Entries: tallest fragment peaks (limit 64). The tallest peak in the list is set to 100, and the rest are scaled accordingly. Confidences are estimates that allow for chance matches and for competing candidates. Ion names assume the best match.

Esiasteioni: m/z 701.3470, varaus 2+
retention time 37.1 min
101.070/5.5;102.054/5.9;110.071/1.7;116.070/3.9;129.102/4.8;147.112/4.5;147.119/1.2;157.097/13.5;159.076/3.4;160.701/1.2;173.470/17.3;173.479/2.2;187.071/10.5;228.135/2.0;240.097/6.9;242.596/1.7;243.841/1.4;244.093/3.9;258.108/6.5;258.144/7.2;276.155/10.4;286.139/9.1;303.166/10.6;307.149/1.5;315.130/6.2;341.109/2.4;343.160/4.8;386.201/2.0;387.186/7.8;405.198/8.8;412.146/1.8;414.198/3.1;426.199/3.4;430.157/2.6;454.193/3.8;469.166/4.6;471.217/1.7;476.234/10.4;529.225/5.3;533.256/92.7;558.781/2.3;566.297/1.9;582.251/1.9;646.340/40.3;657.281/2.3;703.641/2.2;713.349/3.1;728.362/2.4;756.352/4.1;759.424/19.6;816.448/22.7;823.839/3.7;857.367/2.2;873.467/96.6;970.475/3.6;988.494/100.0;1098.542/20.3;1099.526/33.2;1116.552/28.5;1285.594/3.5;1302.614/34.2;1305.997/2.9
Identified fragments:
147.112,y(1)
276.155,y(2)
405.198,y(3)
476.234,y(4)
533.256,y(5)
646.340,y(6)
759.424,y(7)
816.448,y(8)
873.467,y(9)
988.494,y(10)
1116.552,y(11)
558.781,y(11)++
1302.614,y(13)
157.097,b(2)
286.139,b(3)
414.198,b(4)
529.225,b(5)
756.352,b(8)
387.186,y(3)-H2O
970.475,y(10)-H2O
1098.542,y(11)-H2O
1099.526,y(11)-NH3
1285.594,y(13)-NH3
129.102,a(2)
258.144,a(3)
386.201,a(4)
728.362,a(8)
159.076,internal GE-CO
187.071,internal GE
228.135,internal GGL
240.097,internal EQ-H2O
244.093,internal QD
258.108,internal EQ
315.130,internal GEQ
343.160,internal DGGL
430.157,internal GEQD
101.070,imm(Q)
102.054,imm(E)
Top hit: VGEQDGGLIGAEEK, confident, 99%
Modifications: none | Chemical formula: C58H96N16O24 | Monoisotopic mass: 1400.6783 Da | Explained intensity: 89% | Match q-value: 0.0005 | Organism: Homo sapiens | Neutral mass: 1400.679 Da | Order taken from the database: none

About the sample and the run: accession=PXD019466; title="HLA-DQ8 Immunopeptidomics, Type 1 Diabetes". This one is from Homo sapiens. Sample details: material: B lymphoblastoid cells (EBV-transformed), HLA-DQ8 immunopurified peptides; extract: anti-HLA-DQ immunoaffinity, acid elution. Data were acquired on peptides that had not been treated with a protease. Instrument: Orbitrap Fusion.